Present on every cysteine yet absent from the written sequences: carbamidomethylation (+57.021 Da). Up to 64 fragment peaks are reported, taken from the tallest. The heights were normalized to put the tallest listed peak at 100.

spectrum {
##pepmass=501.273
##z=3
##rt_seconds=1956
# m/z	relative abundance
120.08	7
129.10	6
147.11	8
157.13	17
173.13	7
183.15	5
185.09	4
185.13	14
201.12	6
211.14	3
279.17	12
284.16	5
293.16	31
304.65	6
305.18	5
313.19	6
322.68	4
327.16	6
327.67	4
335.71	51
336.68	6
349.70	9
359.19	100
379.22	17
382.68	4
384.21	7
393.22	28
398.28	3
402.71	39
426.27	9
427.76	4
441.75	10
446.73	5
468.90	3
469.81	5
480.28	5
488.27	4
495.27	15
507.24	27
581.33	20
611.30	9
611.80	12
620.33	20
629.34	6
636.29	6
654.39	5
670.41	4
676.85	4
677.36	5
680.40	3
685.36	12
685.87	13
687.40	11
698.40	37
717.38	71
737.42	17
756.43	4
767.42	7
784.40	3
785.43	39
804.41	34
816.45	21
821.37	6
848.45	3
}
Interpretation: MLRSPISPLSDASK
How sure: very strong
Modified residues: none
Theoretical neutral mass: 1500.7970 Da
Matched intensity: 62%
Precursor neutral mass: 1500.797 Da
Residues the ladder does not order: M1-L2, R3-S4, S10-D11, A12-S13
Peak labels: {"129.10": "y1-H2O", "147.11": "y1", "173.13": "IS-CO internal", "183.15": "PI-CO internal", "185.09": "SP internal", "201.12": "IS internal", "211.14": "PI internal", "284.16": "b5-H2O++", "293.16": "b5++", "305.18": "y3", "349.70": "b6++", "359.19": "y7++", "384.21": "b7-H2O++", "393.22": "b7++", "402.71": "y8++", "441.75": "b8++", "488.27": "b4", "495.27": "prec-H2O+++", "507.24": "y5", "620.33": "y6", "629.34": "y12++", "670.41": "a6", "680.40": "b6-H2O", "698.40": "b6", "717.38": "y7", "767.42": "b7-H2O", "785.43": "b7", "804.41": "y8"}

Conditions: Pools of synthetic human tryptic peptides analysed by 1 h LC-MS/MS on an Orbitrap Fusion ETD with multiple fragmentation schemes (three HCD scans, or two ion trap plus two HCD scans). Experimental condition: run type: standard. Peptides were fragmented with HCD. Origin: chemical peptide synthesis.